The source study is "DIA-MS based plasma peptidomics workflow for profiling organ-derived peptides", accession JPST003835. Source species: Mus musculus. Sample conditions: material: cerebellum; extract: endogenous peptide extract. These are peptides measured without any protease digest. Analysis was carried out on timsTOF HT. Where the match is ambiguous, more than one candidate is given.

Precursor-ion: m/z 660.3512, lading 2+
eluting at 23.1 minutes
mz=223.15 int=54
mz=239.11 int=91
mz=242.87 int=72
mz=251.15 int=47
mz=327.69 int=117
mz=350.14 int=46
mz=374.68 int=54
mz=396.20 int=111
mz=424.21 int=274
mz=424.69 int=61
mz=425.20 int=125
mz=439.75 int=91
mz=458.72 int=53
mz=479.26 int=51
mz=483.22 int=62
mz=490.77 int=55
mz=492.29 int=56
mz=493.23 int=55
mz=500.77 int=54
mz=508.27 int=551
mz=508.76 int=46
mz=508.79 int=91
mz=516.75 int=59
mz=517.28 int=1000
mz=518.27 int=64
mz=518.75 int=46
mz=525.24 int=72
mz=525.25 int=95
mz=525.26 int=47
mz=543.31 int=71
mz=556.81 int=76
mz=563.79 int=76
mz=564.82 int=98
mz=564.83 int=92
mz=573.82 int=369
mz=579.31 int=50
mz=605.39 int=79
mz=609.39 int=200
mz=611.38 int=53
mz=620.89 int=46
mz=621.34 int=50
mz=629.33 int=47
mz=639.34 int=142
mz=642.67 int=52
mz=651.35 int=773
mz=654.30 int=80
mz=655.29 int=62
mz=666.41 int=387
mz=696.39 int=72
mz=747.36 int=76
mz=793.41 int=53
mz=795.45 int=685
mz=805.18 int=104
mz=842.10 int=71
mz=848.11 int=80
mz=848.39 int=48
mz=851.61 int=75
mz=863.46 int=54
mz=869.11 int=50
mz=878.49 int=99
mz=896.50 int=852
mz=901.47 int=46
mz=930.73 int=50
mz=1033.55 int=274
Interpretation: [Acetyl]-MLHTEGHALLR
Posterior probability: 99%
Close rivals: n/a
Formula: C57H94N18O16S | Precursor error: +4.7 ppm | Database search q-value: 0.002 | Protein match: Ankyrin repeat domain 34A (Ankrd34a, B2RW11) | Organism: Mus musculus | Measured neutral mass: 1318.688 Da | Residues whose order the peaks leave open: A8-L9, L10-R11
Annotation: 223.15: internal-LH-CO, 239.11: internal-HT, 251.15: internal-LH, 396.20: a3, 424.21: b3, 424.69: b7²⁺, 439.75: y8-H2O²⁺, 508.27: y9-H2O²⁺, 508.76: y9-NH3²⁺, 516.75: b9²⁺, 517.28: y9²⁺, 525.25: b4, 564.82: y10-H2O²⁺, 573.82: y10²⁺, 609.39: y5, 651.35: precursor-H2O²⁺, 654.30: b5, 666.41: y6, 795.45: y7, 878.49: y8-H2O, 896.50: y8, 1033.55: y9